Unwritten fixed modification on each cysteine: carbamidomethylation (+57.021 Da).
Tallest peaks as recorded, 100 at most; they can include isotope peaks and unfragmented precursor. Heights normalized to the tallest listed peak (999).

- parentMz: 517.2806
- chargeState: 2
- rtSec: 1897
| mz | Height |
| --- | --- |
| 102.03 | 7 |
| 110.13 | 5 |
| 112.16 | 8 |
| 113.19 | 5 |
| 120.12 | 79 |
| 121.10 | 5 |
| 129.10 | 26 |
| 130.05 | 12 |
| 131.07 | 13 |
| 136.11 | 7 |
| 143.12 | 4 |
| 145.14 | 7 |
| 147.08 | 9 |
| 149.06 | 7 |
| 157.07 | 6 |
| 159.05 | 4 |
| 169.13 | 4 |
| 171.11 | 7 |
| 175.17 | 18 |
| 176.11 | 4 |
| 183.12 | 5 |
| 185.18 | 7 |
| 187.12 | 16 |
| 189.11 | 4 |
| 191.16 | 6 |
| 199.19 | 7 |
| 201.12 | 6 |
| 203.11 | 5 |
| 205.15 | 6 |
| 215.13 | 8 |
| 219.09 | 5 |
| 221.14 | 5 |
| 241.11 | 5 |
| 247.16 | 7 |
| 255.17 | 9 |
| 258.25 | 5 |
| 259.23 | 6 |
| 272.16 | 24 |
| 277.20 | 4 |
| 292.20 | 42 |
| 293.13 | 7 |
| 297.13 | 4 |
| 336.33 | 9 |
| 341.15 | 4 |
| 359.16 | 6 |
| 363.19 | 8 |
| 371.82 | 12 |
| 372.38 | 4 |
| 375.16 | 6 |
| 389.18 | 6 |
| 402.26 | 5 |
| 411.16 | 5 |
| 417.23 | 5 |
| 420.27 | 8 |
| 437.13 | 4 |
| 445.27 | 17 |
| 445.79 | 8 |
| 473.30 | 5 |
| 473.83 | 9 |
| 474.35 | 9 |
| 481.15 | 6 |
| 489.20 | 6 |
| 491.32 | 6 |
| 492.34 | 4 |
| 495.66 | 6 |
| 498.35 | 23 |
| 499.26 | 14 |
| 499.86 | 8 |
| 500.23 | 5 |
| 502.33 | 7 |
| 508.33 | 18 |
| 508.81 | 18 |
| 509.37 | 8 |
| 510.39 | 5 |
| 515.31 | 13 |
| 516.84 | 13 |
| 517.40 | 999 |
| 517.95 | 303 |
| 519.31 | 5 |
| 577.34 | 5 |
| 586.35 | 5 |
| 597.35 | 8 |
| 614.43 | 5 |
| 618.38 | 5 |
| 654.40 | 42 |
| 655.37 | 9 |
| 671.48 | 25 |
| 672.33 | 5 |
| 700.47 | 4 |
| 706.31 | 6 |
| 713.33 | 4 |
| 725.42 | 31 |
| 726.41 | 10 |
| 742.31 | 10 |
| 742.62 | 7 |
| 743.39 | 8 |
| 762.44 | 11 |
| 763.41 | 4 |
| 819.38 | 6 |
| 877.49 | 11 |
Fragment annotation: y1 +R 175.17, y2 +P 272.16, y5 +VSR 614.43, y6 +G 671.48, y6++ 336.33, y7 +A 742.62, y7++ 371.82, y8++ +F 445.27, y9++ +G 473.83, b2 +SG 145.14, b3 +F 292.20, b4 +A 363.19, b5 +G 420.27, b6 +V 519.31, b8 +SR 762.44, y2-NH3 255.17, y4-NH3 498.35, y5-NH3 597.35, y6-NH3 654.40, y7-NH3 725.42, b5-H2O 402.26, a6 491.32, p-H2O++ 508.33, F immonium 120.12, y6-NH3 13C 655.37, y6 13C 672.33, y7-NH3 13C 726.41, b8 13C 763.41
Putative IDs:
- SGFAGVSRPR (99%)
Mods: none
Molecular formula: C44H72N16O13
Theoretical neutral mass: 1032.5465 Da
Precursor error: +0.2 ppm
Matched intensity: 20%
Bond coverage: 8 of 9
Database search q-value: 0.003
Source protein: Bcl-2-associated transcription factor 1 (Bclaf1, Q8K019)
Position in protein: 786-795
Organism: Mus musculus
Measured neutral mass: 1032.547 Da
Termini: one end was not made by the enzyme
Residues whose order the peaks leave open: S7-R8

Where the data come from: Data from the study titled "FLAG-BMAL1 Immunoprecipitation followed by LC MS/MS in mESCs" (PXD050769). The sample material stems from Mus musculus. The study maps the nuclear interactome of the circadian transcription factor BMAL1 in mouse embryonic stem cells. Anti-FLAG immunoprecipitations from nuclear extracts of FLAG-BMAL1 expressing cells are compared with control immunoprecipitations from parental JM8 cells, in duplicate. Sample conditions: strain: embryonic stem cells; material: nuclear extract; genotype: FLAG-BMAL1 expressing; treatment: anti-FLAG immunoprecipitation; extract: anti-FLAG pull-down, on-bead tryptic digest. Protein cleavage by trypsin. Instrument used: LTQ Orbitrap. Fragmentation used: HCD. Fragments were measured at unit resolution, so match them within 0.5 m/z.